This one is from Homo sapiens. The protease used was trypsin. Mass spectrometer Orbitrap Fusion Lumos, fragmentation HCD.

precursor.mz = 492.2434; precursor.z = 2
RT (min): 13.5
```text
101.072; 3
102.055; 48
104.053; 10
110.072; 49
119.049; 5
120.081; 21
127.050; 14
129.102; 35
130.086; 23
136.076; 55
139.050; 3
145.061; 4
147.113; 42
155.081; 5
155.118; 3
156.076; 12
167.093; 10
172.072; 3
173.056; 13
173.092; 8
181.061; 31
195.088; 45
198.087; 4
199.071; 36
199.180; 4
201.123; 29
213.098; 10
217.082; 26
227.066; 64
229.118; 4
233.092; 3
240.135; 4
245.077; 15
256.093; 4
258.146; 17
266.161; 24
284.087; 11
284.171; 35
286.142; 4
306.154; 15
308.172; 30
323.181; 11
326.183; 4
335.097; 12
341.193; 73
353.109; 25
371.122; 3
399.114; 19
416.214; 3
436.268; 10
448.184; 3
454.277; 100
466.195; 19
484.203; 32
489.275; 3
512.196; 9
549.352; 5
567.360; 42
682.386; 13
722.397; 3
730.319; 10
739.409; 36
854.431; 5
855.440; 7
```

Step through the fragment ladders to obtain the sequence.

Precursor (2+) at m/z 492.2434: neutral mass 982.472 Da.

In the y series, reading runs from the C-terminus and begins at water plus a proton (19.018):
y1 147.113: +128.095 = K
y2 284.171: +137.058 = H
y3 341.193: +57.022 = G
y4 454.277: +113.084 = L/I
y5 567.360: +113.083 = L/I
y6 682.386: +115.026 = perhaps D
y7 739.409: +57.023 = G
y8 854.431: +115.022 = D
Subtract the last y ion from the whole peptide (MH+): 129.05 = E

These singly charged ions give only part of the sequence: EDG<115.026>LLGHK. L is written for L/I.

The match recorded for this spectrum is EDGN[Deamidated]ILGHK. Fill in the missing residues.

N[Deamidated] weighs 115.027, for the gap of 115.026.
Calculated mass 982.472 Da; observed 982.472 Da.

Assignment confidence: 0.99
Fragment matches: 102.055: a1; 110.072: immonium H; 129.102: y1-H2O; 130.086: y1-NH3; 145.061: int. DG-CO; 147.113: y1; 167.093: int. GH-CO; 173.056: int. DG; 195.088: int. GH; 201.123: int. N[Deamidated]I-CO; 217.082: a2; 227.066: b2-H2O; 229.118: int. N[Deamidated]I; 245.077: b2; 266.161: y2-H2O; 284.087: b3-H2O; 284.171: y2; 286.142: int. GN[Deamidated]I; 308.172: int. LGH; 323.181: y3-H2O; 341.193: y3; 399.114: b4-H2O; 436.268: y4-H2O; 454.277: y4; 512.196: b5-H2O; 567.360: y5; 682.386: y6; 739.409: y7; 854.431: y8